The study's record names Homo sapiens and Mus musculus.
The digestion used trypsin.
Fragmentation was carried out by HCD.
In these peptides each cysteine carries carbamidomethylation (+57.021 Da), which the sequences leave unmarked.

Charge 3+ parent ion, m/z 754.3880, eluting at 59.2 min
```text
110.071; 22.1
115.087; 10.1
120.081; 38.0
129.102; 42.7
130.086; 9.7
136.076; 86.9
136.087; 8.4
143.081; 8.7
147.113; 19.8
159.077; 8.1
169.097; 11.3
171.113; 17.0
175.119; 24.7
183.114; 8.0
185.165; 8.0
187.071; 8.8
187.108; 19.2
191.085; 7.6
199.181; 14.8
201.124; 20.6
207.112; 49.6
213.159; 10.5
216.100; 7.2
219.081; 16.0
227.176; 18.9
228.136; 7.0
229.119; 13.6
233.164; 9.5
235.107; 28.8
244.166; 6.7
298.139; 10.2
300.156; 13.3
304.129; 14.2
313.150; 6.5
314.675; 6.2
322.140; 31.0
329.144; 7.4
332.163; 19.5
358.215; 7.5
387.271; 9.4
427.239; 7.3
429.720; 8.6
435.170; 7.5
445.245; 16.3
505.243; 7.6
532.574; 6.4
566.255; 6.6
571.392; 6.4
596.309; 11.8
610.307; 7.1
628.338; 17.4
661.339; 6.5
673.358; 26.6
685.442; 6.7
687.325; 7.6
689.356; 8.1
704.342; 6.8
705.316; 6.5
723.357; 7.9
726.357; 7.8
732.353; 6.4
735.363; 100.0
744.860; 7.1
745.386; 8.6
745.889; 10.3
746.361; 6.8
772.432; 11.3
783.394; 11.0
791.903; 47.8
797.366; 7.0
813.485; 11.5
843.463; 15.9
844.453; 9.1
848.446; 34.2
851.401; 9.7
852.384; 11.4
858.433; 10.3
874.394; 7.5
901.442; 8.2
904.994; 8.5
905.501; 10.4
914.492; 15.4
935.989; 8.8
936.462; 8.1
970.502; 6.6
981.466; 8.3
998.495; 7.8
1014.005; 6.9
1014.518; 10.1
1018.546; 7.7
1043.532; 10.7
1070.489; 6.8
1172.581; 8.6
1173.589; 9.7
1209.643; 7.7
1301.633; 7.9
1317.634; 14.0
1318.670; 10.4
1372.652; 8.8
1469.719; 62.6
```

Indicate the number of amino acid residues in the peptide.
Length: 21 residues.

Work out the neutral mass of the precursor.
2260.142 Da, the result of (m/z minus 1.00728) times 3.

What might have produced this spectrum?
1. AYSMILLPAEEEAAVGTRPDK	firm, 99%

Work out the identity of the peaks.
735.363 -> y14^2+, 136.076 -> imm. Y, 1469.719 -> y14, 207.112 -> a2, 791.903 -> y15^2+, 129.102 -> y1-H2O, 848.446 -> y16^2+, 322.140 -> b3, 235.107 -> b2, 673.358 -> y6, 147.113 -> y1, 332.163 -> SMI internal, 227.176 -> IL internal, 171.113 -> AV internal, 445.245 -> SMIL internal, 219.081 -> SM internal, 843.463 -> y8, 914.492 -> y9, 199.181 -> IL-CO internal, 304.129 -> b3-H2O, 300.156 -> y5-NH3^2+, 772.432 -> y7, 169.097 -> PA internal, 783.394 -> y15-NH3^2+, 1043.532 -> y10, 905.501 -> y17^2+ isotope, 298.139 -> PAE internal, 115.087 -> AA-CO internal, 1173.589 -> y11 isotope, 130.086 -> y1-NH3, 1372.652 -> y13, 143.081 -> AA internal, 1172.581 -> y11, 904.994 -> y17^2+, 159.077 -> GT internal, 1301.633 -> y12, 726.357 -> y14-H2O^2+, 191.085 -> SM-CO internal, 358.215 -> MIL internal, 435.170 -> b4-H2O, 566.255 -> b5, 970.502 -> y18^2+, 661.339 -> b6-H2O

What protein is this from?
Capping protein, Arp2/3 and myosin-I linker protein 2 (Carmil2, Q3V3V9, Mus musculus), residues 1062 to 1082.

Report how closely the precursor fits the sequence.
From the calculated m/z, 754.3876, an error of +0.5 ppm follows.

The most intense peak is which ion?
At m/z 735.363 the ion is y14^2+, which denotes the last 14 residues (PAEEEAAVGTRPDK), charge 2+.

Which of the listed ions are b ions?
b2, b3 and b5.